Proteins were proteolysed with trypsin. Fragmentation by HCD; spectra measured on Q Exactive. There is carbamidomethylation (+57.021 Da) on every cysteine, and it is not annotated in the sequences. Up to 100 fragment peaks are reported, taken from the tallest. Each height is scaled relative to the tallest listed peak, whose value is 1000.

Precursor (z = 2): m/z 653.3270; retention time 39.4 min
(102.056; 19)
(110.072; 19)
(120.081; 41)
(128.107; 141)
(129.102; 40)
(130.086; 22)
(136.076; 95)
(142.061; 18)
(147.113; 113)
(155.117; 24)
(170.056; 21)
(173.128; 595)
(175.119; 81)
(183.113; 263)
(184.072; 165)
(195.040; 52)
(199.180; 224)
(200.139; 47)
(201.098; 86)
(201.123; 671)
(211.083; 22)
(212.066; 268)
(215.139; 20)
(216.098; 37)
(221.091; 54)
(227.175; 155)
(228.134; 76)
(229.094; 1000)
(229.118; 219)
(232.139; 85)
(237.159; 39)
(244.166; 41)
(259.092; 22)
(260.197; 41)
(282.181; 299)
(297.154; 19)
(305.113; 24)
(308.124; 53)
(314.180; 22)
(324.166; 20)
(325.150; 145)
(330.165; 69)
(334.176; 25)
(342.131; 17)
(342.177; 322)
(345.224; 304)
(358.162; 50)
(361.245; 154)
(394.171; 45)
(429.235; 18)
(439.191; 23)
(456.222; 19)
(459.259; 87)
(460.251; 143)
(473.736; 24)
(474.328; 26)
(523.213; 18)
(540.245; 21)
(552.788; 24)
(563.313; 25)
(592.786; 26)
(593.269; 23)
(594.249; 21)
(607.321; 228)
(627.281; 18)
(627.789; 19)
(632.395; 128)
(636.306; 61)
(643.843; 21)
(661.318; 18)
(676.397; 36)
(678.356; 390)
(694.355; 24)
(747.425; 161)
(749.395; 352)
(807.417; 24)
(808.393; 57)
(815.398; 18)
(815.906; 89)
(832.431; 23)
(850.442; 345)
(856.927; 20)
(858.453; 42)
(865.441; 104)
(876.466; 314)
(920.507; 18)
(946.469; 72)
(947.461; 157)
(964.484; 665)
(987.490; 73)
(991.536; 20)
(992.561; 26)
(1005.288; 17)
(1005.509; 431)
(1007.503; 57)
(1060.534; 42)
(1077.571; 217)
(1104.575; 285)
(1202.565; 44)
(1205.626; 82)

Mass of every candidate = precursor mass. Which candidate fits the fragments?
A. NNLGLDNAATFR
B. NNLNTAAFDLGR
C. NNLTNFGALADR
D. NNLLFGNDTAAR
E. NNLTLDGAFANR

B, NNLNTAAFDLGR.

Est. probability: 90%
Peak labels: 175.12 y1, 232.14 y2, 345.22 y3, 460.25 y4, 607.32 y5, 678.36 y6, 749.40 y7, 850.44 y8, 964.48 y9, 1077.57 y10, 229.09 b2, 342.18 b3, 456.22 b4, 832.43 y8-H2O, 946.47 y9-H2O, 947.46 y9-NH3, 473.74 y9-H2O^2, 1060.53 y10-NH3, 211.08 b2-H2O, 212.07 b2-NH3, 324.17 b3-H2O, 325.15 b3-NH3, 439.19 b4-NH3, 540.25 b5-NH3, 201.10 a2, 314.18 a3, 200.14 internal NL-CO, 216.10 internal NT, 228.13 internal NL, 229.12 internal DL, 120.08 imm F
Another precursor seems to contribute: VTVEEDGTITIK (2+), giving 147.11 y1, 201.12 b2, 260.20 y2, 361.25 y3, 429.24 b4, 474.33 y4, 632.40 y6, 747.43 y7, 876.47 y8, 1005.51 y9, 1104.58 y10, 1205.63 y11